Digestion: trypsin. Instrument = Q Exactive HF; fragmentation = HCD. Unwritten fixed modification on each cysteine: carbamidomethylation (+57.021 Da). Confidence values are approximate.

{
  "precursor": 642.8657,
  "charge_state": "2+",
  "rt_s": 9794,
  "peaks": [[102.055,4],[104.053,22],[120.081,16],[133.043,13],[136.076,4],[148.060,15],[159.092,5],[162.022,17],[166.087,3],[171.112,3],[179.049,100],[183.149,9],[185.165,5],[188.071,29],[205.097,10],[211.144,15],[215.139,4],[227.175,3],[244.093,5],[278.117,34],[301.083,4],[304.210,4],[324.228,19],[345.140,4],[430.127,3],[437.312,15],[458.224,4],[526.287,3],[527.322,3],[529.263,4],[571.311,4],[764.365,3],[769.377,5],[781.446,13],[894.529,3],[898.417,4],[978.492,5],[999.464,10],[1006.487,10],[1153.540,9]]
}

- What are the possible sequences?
  LTDQLPLIIVC
Confidence: 99%

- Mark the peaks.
  133.043  immonium C(cam)
179.049  y1
215.139  b2
278.117  y2
324.228  internal LPL
345.140  internal TDQ
437.312  internal LPLI
458.224  b4
571.311  b5
781.446  b7
894.529  b8

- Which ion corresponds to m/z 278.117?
  Peak m/z 278.117 -> y2: the last 2 residues (VC), charge 1+.

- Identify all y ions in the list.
  y1 and y2.